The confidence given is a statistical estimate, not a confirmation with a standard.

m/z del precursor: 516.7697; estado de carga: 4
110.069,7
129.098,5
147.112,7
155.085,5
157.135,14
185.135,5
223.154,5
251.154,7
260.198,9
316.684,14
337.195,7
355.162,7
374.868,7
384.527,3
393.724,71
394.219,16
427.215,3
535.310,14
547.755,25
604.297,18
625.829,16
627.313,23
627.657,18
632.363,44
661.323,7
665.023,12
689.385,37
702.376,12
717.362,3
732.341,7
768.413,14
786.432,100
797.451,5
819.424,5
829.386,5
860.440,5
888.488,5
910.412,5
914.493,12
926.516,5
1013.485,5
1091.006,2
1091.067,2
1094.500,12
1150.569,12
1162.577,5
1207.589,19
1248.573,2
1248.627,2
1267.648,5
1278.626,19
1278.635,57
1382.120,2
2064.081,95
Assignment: ALSM[Oxidation]KHLESHGAPGPSTSLK - confident, 99%
Elemental formula: C88H146N26O29S; Monoisotopic mass: 2063.0470 Da; Error: +1.3 ppm; Matched intensity: 51%; Bonds covered: 10 of 19; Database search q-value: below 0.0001; Protein: A-kinase anchoring protein 4 (AKAP4, A0A286ZWH7); Protein's organism: Sus scrofa; Order taken from the database: A1-L2, S3-L7, E8-H10, S16-S18
Assigned peaks:
786.432 y8
393.724 y8(2+)
632.363 y6
689.385 y7
627.313 y18(3+)
1207.589 b11
1278.626 b12
604.297 b11(2+)
157.135 a2
535.310 y5
316.684 y6(2+)
1150.569 b10
914.493 y10
260.198 y2
110.069 imm H
147.112 y1
1267.648 y13

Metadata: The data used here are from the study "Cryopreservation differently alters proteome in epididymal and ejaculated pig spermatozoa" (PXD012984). organism=Sus scrofa domesticus. Conditions of this sample: material: spermatozoa. The sample was digested using trypsin. Analysis was carried out on TripleTOF 5600.